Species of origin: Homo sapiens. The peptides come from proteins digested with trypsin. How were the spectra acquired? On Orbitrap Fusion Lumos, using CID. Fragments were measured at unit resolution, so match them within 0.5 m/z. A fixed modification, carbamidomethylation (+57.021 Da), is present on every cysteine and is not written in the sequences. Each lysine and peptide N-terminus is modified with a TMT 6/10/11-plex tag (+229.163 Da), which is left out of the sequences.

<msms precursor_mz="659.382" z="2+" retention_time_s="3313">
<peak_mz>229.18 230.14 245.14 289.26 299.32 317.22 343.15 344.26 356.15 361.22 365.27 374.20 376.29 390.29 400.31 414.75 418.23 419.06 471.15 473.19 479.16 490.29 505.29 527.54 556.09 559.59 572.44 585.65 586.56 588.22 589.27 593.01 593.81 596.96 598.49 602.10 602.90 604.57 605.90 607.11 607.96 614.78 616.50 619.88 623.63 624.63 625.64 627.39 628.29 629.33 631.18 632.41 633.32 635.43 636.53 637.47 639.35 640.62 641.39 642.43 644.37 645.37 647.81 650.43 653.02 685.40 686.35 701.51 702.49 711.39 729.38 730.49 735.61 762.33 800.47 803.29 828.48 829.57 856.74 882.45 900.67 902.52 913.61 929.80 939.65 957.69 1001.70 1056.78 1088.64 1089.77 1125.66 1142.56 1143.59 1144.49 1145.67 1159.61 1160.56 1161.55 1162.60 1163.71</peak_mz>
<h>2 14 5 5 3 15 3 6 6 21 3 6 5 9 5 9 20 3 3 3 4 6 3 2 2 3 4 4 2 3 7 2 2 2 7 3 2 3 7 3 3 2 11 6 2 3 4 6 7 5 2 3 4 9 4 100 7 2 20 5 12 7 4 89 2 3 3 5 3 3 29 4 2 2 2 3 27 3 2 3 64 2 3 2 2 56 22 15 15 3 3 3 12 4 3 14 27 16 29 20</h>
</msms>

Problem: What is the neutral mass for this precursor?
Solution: It comes to 1316.749 Da, via (m/z − 1.00728) × 2.

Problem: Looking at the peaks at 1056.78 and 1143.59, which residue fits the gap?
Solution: With a residue mass of 87.03, serine (S) matches the gap of 86.81.

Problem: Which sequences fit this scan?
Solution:
1. STPTLVEVSR	confident, 99%

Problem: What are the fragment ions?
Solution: 245.14 = y2-NH3, 289.26 = a1, 317.22 = b1, 361.22 = y3, 390.29 = a2, 400.31 = b2-H2O, 418.23 = b2, 419.06 = b2 13C, 490.29 = y4, 589.27 = y5, 598.49 = b4-H2O, 616.50 = b4, 650.43 = parent-H2O^2+, 685.40 = y6-NH3, 711.39 = b5-H2O, 729.38 = b5, 730.49 = b5 13C, 828.48 = b6, 829.57 = b6 13C, 900.67 = y8, 939.65 = b7-H2O, 957.69 = b7, 1001.70 = y9, 1056.78 = b8, 1125.66 = b9-H2O, 1143.59 = b9, 1144.49 = b9 13C

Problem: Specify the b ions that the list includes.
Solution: b1, b2, b4, b5, b6, b7, b8 and b9.

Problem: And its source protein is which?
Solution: Albumin (ALB, P02768), residues 443 to 452; number of other genes with the same peptide: 1.